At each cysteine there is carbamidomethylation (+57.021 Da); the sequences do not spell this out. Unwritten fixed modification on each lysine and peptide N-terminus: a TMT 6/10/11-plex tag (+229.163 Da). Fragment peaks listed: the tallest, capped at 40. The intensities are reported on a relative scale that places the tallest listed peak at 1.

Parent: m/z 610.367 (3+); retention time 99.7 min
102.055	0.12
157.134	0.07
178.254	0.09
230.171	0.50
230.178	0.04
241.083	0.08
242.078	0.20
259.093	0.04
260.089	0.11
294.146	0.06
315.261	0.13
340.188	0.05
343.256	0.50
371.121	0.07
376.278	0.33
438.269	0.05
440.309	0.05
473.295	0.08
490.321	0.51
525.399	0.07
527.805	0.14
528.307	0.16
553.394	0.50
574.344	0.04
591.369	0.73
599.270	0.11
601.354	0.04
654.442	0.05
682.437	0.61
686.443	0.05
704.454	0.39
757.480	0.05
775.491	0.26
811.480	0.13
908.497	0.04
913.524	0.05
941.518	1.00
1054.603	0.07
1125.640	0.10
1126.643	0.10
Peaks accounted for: none
Candidate: no peptide assigned

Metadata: Material from Desulfitobacterium hafniense DCB-2 was analysed. Sample conditions: strain: DCB-2; material: cells; extract: OFF-Gel peptide fraction; fraction: 02. Digestion protease: trypsin. Mass spectrometer: Orbitrap Fusion Lumos. Fragmentation method: HCD.